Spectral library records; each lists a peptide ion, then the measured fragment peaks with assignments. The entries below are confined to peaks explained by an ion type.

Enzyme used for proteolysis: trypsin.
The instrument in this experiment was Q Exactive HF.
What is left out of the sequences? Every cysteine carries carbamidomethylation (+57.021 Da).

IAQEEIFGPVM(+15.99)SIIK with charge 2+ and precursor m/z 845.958
1249.680 = 37.2 "y11"
1120.623 = 19.3 "y10"
1007.562 = 100.0 "y9"
943.558 = 53.2 "y9-CH4SO"
860.490 = 91.0 "y8"
803.472 = 33.7 "y7"
796.492 = 52.3 "y8-CH4SO"
607.344 = 15.0 "y5"
571.271 = 34.0 "b5"
554.251 = 15.5 "b5-NH3"
460.309 = 20.7 "y4"
458.189 = 20.3 "int AQEE"
442.230 = 19.9 "b4"
387.151 = 22.5 "int QEE"
372.176 = 15.0 "int EEI"
329.145 = 12.7 "int AQE"
313.187 = 33.4 "b3"
260.197 = 10.9 "y2"
259.092 = 21.2 "int EE"
258.107 = 43.6 "int QE"
241.082 = 11.0 "int EE-H2O"
200.103 = 49.5 "int AQ"
185.129 = 19.8 "b2"
157.133 = 17.6 "a2"
How sure: high

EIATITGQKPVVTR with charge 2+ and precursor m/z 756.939
1270.742 = 26.4 "y12"
1199.711 = 22.8 "y11"
985.575 = 100.0 "y9"
884.530 = 61.7 "y8"
699.450 = 19.1 "y6"
600.359 = 9.1 "y11 2+"
571.357 = 45.9 "y5"
510.293 = 7.4 "b5-H2O"
493.293 = 19.4 "y9 2+"
415.221 = 18.8 "b4"
397.206 = 39.3 "b4-H2O"
314.171 = 9.3 "b3"
296.160 = 6.7 "b3-H2O"
276.166 = 15.7 "y2"
243.134 = 25.5 "b2"
215.138 = 55.9 "a2"
197.128 = 5.9 "int PV"
175.119 = 15.1 "y1"
How sure: fairly high
Not ruled out: ELATITGQKPVVTR [very low]

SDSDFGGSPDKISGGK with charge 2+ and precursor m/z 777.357
1149.592 = 22.8 "y12"
1002.524 = 100.0 "y11"
945.499 = 28.3 "y10"
801.443 = 86.3 "y8"
589.369 = 23.9 "y6"
405.124 = 30.4 "b4"
387.115 = 30.6 "b4-H2O"
348.187 = 87.6 "y4"
341.182 = 22.4 "int PDK"
261.156 = 56.0 "y3"
203.066 = 78.7 "b2"
175.072 = 14.7 "a2"
How sure: high